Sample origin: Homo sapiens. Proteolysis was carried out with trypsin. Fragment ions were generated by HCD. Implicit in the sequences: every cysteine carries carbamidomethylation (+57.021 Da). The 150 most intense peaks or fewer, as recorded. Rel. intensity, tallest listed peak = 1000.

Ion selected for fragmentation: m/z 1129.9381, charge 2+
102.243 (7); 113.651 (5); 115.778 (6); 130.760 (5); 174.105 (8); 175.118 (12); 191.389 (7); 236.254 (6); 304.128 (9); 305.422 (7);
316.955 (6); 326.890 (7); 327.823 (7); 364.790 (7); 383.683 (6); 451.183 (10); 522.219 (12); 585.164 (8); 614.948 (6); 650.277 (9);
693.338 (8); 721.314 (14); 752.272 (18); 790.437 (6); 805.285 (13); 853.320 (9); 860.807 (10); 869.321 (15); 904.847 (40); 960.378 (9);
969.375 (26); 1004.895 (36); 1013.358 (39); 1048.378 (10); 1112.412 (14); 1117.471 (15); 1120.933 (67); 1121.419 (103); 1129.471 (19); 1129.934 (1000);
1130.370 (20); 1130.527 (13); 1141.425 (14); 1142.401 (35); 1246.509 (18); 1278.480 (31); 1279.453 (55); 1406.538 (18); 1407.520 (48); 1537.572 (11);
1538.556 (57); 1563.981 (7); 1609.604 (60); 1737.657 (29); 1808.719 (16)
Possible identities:
  YSAEAQAMQHQ(deam)CTCCQER	98%
Modifications: deamidation on Q11; Formula: C87H135N29O34S4; Calculated mass: 2257.8609 Da; Precursor error: +0.3 ppm; Cleavages seen: 13 of 17; Protein: Mucin-5B (MUC5B, Q9HC84); Organism: Homo sapiens; Observed mass: 2257.862 Da
Ion assignments: y1 = 175.118, b3-H2O = 304.128, b4 = 451.183, b5 = 522.219, b6 = 650.277, b7 = 721.314, y5 = 752.272, y6 = 853.320, y13-NH3++ = 860.807, y13++ = 869.321, y14++ = 904.847, y15-H2O++ = 960.378, y15++ = 969.375, y16++ = 1004.895, y7 = 1013.358, b10 = 1117.471, parent-H2O++ = 1120.933, parent-NH3++ = 1121.419, parent++ = 1129.934, y8 = 1142.401, b11 = 1246.509, y9 = 1279.453, b12 = 1406.538, y10 = 1407.520, y11 = 1538.556, y12 = 1609.604, y13 = 1737.657, y14 = 1808.719